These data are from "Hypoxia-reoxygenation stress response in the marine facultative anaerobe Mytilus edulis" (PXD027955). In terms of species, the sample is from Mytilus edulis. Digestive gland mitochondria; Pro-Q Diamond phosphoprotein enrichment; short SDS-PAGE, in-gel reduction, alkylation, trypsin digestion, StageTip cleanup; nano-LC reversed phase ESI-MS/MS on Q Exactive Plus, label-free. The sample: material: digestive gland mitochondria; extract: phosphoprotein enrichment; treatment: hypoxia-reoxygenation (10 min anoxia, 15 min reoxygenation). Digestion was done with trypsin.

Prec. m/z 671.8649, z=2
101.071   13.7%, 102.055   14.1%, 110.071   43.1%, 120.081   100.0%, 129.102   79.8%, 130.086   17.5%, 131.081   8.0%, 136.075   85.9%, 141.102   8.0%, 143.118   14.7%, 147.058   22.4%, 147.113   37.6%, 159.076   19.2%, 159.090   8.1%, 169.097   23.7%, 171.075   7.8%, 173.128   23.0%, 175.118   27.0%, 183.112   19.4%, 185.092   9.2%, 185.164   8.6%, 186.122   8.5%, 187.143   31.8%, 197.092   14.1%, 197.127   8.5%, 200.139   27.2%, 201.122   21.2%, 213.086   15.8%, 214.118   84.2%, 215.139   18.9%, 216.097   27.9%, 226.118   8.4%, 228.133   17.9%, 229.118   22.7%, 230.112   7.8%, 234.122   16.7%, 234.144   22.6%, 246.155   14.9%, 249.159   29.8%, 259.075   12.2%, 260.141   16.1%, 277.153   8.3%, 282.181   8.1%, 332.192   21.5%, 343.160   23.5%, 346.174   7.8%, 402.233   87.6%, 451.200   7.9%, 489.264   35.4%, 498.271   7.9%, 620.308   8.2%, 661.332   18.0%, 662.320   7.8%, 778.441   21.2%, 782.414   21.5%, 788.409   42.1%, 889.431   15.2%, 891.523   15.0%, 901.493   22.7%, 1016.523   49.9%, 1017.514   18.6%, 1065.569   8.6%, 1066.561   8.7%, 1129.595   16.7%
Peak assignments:
147.113	y1+ +K
234.144	y2+ +S
402.233	y4+ +PA
489.264	y5+ +S
788.409	y8+ +DAL
901.493	y9+ +L
1016.523	y10+ +D
1129.595	y11+ +I
214.118	b2+ +VN
129.102	y1-H2O+
130.086	y1-NH3+
197.092	b2-NH3+
186.122	a2+
343.160	NID internal
Peptide: VNIDLDALSPASK
Confidence in the match: 0.99
Alternatives: none close
Molecular formula: C58H99N15O21; Theoretical neutral mass: 1341.7140 Da; Bonds covered: 8 of 12; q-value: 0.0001; Stretches of unproven order: V1-N2, D6-L8, P10-A11